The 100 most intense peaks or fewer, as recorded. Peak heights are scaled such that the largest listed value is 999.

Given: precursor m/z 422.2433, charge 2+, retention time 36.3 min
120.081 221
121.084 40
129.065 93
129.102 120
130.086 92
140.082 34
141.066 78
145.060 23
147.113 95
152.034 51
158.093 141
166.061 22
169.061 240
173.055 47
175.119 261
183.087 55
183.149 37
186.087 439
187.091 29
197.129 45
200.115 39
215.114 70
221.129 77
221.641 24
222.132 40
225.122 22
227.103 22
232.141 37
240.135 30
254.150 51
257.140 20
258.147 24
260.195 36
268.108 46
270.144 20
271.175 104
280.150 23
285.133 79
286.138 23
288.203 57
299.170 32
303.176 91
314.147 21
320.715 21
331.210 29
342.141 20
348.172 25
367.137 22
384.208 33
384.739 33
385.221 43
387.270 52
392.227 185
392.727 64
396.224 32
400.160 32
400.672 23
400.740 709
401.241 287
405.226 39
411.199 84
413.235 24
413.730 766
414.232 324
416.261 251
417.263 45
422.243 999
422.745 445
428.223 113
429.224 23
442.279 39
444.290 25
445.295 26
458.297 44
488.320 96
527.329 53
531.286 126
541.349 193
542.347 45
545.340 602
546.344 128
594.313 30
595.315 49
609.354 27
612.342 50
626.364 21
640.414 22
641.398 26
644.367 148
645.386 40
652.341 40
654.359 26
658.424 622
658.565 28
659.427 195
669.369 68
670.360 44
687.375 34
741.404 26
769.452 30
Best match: [Carbamyl]-RLDLAGR
Est. probability: 0.80
Next best: [Carbamyl]-RLDIAGR (0.10)
Leucine and isoleucine cannot be told apart here.
Marked peaks, assuming the first:
| m/z | ion |
|---|---|
| 175.12 | y1 |
| 232.14 | y2 |
| 303.18 | y3 |
| 416.26 | y4 |
| 531.29 | y5 |
| 644.37 | y6 |
| 200.12 | b1 |
| 428.22 | b3 |
| 612.34 | b5 |
| 669.37 | b6 |
| 158.09 | y1-NH3 |
| 215.11 | y2-NH3 |
| 257.14 | y5-H2O(2+) |
| 626.36 | y6-H2O |
| 411.20 | b3-NH3 |
| 595.32 | b5-NH3 |
| 652.34 | b6-NH3 |
| 413.24 | prec-H2O(2+) |
| 413.73 | prec-NH3(2+) |
| 422.24 | prec(2+) |
| 414.23 | prec-NH3(2+)+i |
| 417.26 | y4+i |
| 422.75 | prec(2+)+i |
| 429.22 | b3+i |

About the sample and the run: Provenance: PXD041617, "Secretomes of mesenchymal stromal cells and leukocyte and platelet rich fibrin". Sampled organism(s): Homo sapiens. The study compares the secreted proteome of human bone marrow mesenchymal stromal cells with that of leukocyte- and platelet-rich fibrin, an established growth-factor therapy, in the context of wound healing and regeneration. Conditioned media from three donors per group were analysed by label-free quantitative proteomics, with an additional pooled sample per group. Sample details: material: L-PRF conditioned medium; extract: conditioned medium, 3 kDa ultrafiltration. The protease used was trypsin. The instrument in this experiment was LTQ Orbitrap Elite; ions were fragmented by HCD.